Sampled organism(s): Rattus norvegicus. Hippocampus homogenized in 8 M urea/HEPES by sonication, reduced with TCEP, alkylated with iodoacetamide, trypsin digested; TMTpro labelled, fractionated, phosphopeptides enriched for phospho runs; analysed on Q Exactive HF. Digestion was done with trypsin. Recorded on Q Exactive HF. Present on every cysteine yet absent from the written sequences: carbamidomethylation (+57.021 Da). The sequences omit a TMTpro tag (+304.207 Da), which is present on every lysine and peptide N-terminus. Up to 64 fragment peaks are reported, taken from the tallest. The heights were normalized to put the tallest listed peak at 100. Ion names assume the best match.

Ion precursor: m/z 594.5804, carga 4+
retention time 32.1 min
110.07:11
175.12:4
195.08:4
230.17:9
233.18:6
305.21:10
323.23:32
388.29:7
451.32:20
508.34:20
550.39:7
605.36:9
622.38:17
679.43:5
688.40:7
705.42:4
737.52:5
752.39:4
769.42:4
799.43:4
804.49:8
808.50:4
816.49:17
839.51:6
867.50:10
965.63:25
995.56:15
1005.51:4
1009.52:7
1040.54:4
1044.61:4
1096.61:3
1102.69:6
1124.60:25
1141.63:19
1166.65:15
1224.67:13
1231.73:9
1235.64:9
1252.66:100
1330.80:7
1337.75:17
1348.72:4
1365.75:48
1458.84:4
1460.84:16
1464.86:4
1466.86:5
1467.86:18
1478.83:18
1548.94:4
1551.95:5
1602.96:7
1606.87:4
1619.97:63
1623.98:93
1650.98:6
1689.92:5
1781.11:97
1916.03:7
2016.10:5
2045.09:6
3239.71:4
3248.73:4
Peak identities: 451.32 y1 +K; 508.34 y2 +G; 622.38 y3 +N; 769.42 y4 +M(+15.99); 867.50 b5; 995.56 b6 +Q; 1124.60 b7 +E; 1252.66 b8 +Q; 1365.75 b9 +I; 1478.83 b10 +L; 605.36 y3-NH3; 705.42 y4-CH4SO; 752.39 y4-NH3; 1235.64 b8-NH3; 1348.72 b9-NH3; 1689.92 b12-CH4SO; 839.51 a5; 1096.61 a7; 1224.67 a8; 1337.75 a9; 110.07 H immonium; 305.21 cleaved tag
Peptide call: PLSQHQEQILQM(+15.99)NGK - almost certain
Modifications: oxidation on M12; Elemental formula: C90[13C]14H173N25[15N]4O31S; Bond coverage: 10 of 14; Protein match: Protein piccolo (Pclo, Q9JKS6); Residues the ladder does not order: P1-H5